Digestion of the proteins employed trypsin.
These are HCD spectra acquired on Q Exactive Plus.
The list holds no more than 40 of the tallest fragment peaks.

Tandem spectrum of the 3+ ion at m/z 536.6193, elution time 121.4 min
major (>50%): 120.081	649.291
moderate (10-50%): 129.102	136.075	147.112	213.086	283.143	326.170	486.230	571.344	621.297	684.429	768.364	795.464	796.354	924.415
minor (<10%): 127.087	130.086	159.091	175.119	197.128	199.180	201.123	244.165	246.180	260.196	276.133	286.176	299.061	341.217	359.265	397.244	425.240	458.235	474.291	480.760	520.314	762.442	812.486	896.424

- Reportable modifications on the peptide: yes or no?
  Nope.

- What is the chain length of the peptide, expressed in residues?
  A total of 13 residues.

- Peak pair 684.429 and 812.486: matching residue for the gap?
  The separation is 128.057, consistent with glutamine (Q) at residue mass 128.059.

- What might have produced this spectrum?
  REAEYFQLPDLVK (prob. 0.99)

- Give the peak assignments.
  {"120.08": "Imm-F", "129.10": "y1-H2O", "130.09": "y1-NH3", "136.08": "Imm-Y", "147.11": "y1", "213.09": "internal PD", "246.18": "y2", "276.13": "internal FQ", "286.18": "y5(2+)", "326.17": "internal LPD", "359.27": "y3", "425.24": "internal PDLV", "458.24": "a4", "474.29": "y4", "486.23": "b4", "571.34": "y5", "621.30": "a5", "649.29": "b5", "684.43": "y6", "768.36": "a6", "795.46": "y7-NH3", "796.35": "b6", "812.49": "y7", "896.42": "a7", "924.42": "b7"}

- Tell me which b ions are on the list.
  b4, b5, b6 and b7.

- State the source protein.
  BTB/POZ domain-containing protein KCTD16 (Kctd16, Q5DTY9), residues 108 to 120.

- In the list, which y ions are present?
  y1, y2, y3, y4, y5, y6 and y7.

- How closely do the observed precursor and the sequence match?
  The theoretical m/z is 536.6191, which gives an error of +0.3 ppm.